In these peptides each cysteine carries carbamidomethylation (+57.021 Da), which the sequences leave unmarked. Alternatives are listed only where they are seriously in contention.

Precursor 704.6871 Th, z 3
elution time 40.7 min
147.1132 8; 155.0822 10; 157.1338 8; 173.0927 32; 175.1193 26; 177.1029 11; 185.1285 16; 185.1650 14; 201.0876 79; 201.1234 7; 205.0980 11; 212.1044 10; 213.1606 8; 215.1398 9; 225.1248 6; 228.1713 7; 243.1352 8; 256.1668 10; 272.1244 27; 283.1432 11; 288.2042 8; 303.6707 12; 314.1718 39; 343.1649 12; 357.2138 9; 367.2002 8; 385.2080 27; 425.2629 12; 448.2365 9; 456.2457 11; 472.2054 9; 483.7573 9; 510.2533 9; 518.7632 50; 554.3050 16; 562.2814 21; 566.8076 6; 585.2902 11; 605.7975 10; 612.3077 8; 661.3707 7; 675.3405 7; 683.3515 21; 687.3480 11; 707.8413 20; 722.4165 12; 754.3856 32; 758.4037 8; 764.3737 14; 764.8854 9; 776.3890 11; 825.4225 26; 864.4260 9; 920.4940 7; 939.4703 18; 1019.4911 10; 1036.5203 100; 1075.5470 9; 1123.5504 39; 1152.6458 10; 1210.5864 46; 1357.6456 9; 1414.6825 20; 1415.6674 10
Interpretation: AEIAAELGFSSPNAAEEHLR
Chance of being right: 99%
Elemental formula: C91H142N26O32
Share of listed intensity explained: 78%
Bond coverage: 18 of 19
Measured neutral mass: 2111.039 Da
Ions assigned: 157.13 = int IA-CO; 173.09 = a2; 175.12 = y1; 177.10 = int GF-CO; 185.13 = int IA; 201.09 = b2; 205.10 = int GF; 212.10 = int PN; 215.14 = int EI-CO; 225.12 = int EI-H2O; 243.14 = int EI; 256.17 = int IAA; 272.12 = int AAE; 283.14 = int PNA; 288.20 = y2; 314.17 = b3; 357.21 = a4; 367.20 = b4-H2O; 385.21 = b4; 425.26 = y3; 456.25 = b5; 510.25 = y9-NH3(2+); 518.76 = y9(2+); 554.31 = y4; 562.28 = y10(2+); 585.29 = b6; 605.80 = y11(2+); 683.35 = y5; 707.84 = y13(2+); 754.39 = y6; 825.42 = y7; 864.43 = y16(2+); 939.47 = y8; 1019.49 = y9-NH3; 1036.52 = y9; 1123.55 = y10; 1210.59 = y11; 1357.65 = y12; 1414.68 = y13

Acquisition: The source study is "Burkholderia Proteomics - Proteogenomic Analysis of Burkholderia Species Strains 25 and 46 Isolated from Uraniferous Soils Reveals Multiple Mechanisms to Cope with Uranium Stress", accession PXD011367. The origin of the sample is Burkholderia sp. H5.7(2011). Sample conditions: strain: SRS-46; genome: SAMN08567954; material: cells; treatment: uranyl nitrate; dose: 1000 µM uranium; time: 1 day; medium: 4 M medium with 0.04% yeast extract. For digestion, trypsin was used. MS instrument: Q Exactive.